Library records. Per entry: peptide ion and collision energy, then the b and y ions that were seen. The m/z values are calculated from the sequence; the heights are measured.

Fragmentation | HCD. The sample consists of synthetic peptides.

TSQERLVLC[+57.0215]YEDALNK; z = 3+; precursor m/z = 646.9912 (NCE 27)
147.113 ... 10 <y1> / 189.087 ... 25 <b2> / 261.156 ... 28 <y2> / 301.648 ... 4 <b5^2> / 317.146 ... 1 <b3>
345.177 ... 1 <y6^2> / 358.190 ... 20 <b6^2> / 374.240 ... 11 <y3> / 407.725 ... 25 <b7^2> / 426.709 ... 13 <y7^2>
445.277 ... 25 <y4> / 464.267 ... 15 <b8^2> / 506.724 ... 30 <y8^2> / 544.282 ... 11 <b9^2> / 560.304 ... 39 <y5>
563.266 ... 13 <y9^2> / 602.289 ... 13 <b5> / 625.814 ... 3 <b10^2> / 689.346 ... 62 <y6> / 690.335 ... 15 <b11^2>
715.373 ... 42 <b6> / 747.393 ... 12 <y12^2> / 783.367 ... 2 <b13^2> / 811.914 ... 37 <y13^2> / 814.442 ... 84 <b7>
852.410 ... 100 <y7> / 875.943 ... 90 <y14^2> / 919.459 ... 41 <y15^2> / 927.526 ... 61 <b8> / 1012.440 ... 78 <y8>
1087.556 ... 23 <b9> / 1125.525 ... 43 <y9> / 1224.593 ... 3 <y10> / 1250.620 ... 5 <b10>

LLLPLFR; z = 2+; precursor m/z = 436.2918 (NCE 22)
175.119 ... 1 <y1> / 227.175 ... 77 <b2> / 266.666 ... 13 <y4^2> / 322.187 ... 1 <y2> / 323.208 ... 26 <y5^2>
340.259 ... 12 <b3> / 379.750 ... 1 <y6^2> / 435.271 ... 2 <y3> / 437.312 ... 1 <b4> / 532.324 ... 100 <y4>
550.396 ... 1 <b5> / 645.408 ... 59 <y5> / 758.492 ... 7 <y6>

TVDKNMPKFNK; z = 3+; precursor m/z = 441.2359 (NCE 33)
147.113 ... 66 <y1> / 201.123 ... 37 <b2> / 261.156 ... 31 <y2> / 316.150 ... 3 <b3> / 317.190 ... 9 <y5^2>
408.224 ... 50 <y3> / 503.779 ... 25 <y8^2> / 536.319 ... 23 <y4> / 558.288 ... 22 <b5> / 561.292 ... 53 <y9^2>
610.826 ... 8 <y10^2> / 633.372 ... 100 <y5> / 689.329 ... 6 <b6> / 764.412 ... 29 <y6> / 878.455 ... 39 <y7>

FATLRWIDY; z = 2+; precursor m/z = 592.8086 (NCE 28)
182.081 ... 60 <y1> / 219.113 ... 64 <b2> / 295.176 ... 1 <b5^2> / 297.108 ... 90 <y2> / 320.160 ... 15 <b3>
388.216 ... 4 <b6^2> / 410.192 ... 3 <y3> / 433.245 ... 1 <b4> / 444.758 ... 3 <b7^2> / 483.756 ... 5 <y7^2>
502.272 ... 13 <b8^2> / 519.274 ... 1 <y8^2> / 589.346 ... 18 <b5> / 596.271 ... 3 <y4> / 752.373 ... 23 <y5>
775.425 ... 19 <b6> / 865.457 ... 23 <y6> / 888.509 ... 63 <b7> / 966.504 ... 100 <y7> / 1003.536 ... 41 <b8>
1037.542 ... 24 <y8>

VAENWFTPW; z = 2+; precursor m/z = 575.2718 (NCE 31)
171.113 ... 16 <b2> / 205.097 ... 13 <y1> / 300.155 ... 3 <b3> / 302.150 ... 100 <y2> / 403.198 ... 11 <y3>
414.198 ... 6 <b4> / 600.278 ... 7 <b5> / 848.394 ... 3 <b7> / 945.446 ... 3 <b8>

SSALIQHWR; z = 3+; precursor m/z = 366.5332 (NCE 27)
175.071 ... 26 <b2> / 175.119 ... 17 <y1> / 246.108 ... 3 <b3> / 249.632 ... 8 <y3^2> / 313.662 ... 8 <y4^2>
359.193 ... 3 <b4> / 361.198 ... 36 <y2> / 370.204 ... 43 <y5^2> / 426.746 ... 37 <y6^2> / 462.264 ... 37 <y7^2>
498.257 ... 56 <y3> / 505.780 ... 16 <y8^2> / 626.316 ... 100 <y4> / 739.400 ... 62 <y5> / 852.484 ... 10 <y6>